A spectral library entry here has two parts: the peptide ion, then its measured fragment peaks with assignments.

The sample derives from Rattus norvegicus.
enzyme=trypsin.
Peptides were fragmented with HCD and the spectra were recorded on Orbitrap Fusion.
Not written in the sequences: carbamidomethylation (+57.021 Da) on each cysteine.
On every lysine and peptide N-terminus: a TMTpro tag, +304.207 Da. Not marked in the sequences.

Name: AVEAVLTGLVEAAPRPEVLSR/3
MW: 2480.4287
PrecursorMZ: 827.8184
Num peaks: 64
120.081 12
173.498 37
173.503 10
175.119 60 y1
201.123 9 internal-LS
229.118 13 internal-VE
230.171 22
262.151 11 y2
300.156 16 internal-VEA
305.215 23 intact tag
323.225 12
348.257 30 a1
376.252 46 b1
387.738 25
425.147 8
444.280 10
451.320 46
474.304 22 y4
475.320 24 b2
477.280 12 y8²⁺
485.798 12
514.309 37
548.317 58 y10²⁺
580.357 9
590.347 12
604.362 28 b3
675.399 48 b4
700.398 27 y6
710.400 20 y13-NH3²⁺
774.467 51 b5
798.451 15
822.149 16
823.485 11
854.491 11 y16²⁺
854.993 15 y16²⁺ M+1
887.551 18 b6
893.519 11
904.024 10 y17²⁺
904.525 14 y17²⁺ M+1
935.479 13
936.525 32 y8-NH3
939.541 21 y18²⁺
940.045 51 b16²⁺
953.489 12
988.600 8 b7
1004.063 15 y19²⁺
1004.565 37 b17²⁺
1007.562 13 y9-NH3
1045.619 9 b8
1053.597 15 y20²⁺
1054.101 34 b18²⁺
1078.599 18 y10-NH3
1089.119 10
1089.618 15
1095.626 13 y10
1127.144 16
1153.142 20
1161.152 39
1161.653 100
1176.651 10
1178.160 15
1207.642 15 y11-NH3
1306.708 10 y12-NH3
1577.864 9 y15-NH3
How sure: secure, 99%

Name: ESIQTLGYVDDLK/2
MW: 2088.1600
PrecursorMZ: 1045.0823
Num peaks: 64
136.076 7 immonium Y
173.150 6
173.499 17
175.119 8
179.170 6
197.129 6
230.170 55
232.177 18
233.180 28
305.215 40 intact tag
348.257 7
376.252 8
388.288 16
406.262 21 a1
411.235 6
428.262 100
434.257 88 b1
451.320 99 y1
491.279 18
493.294 11 a2
503.279 7 b2-H2O
521.289 82 b2
542.291 6
564.404 81 y2
606.379 33 a3
616.363 11 b3-H2O
634.373 50 b3
651.400 11
663.363 11
679.431 45 y3
734.437 9 a4
762.432 60 b4
794.458 31 y4
819.452 7 y12-H2O²⁺
835.485 6 a5
845.469 19 b5-H2O
863.480 43 b5
893.526 19 y5
948.569 7 a6
958.554 11 b6-H2O
976.563 19 b6
1033.585 25 b7
1036.580 7 parent-NH3²⁺
1056.590 8 y6
1057.593 9 y6 M+1
1113.611 21 y7
1114.614 32
1168.651 7 a8
1169.657 10
1196.649 10 b8
1197.651 17
1226.695 6 y8
1227.699 13
1296.720 7
1327.744 8 y9
1328.746 13 y9 M+1
1411.747 8
1456.807 6
1526.775 15
1599.850 6
1929.021 6
1930.027 13
1933.024 8
1935.033 10
How sure: secure, 99%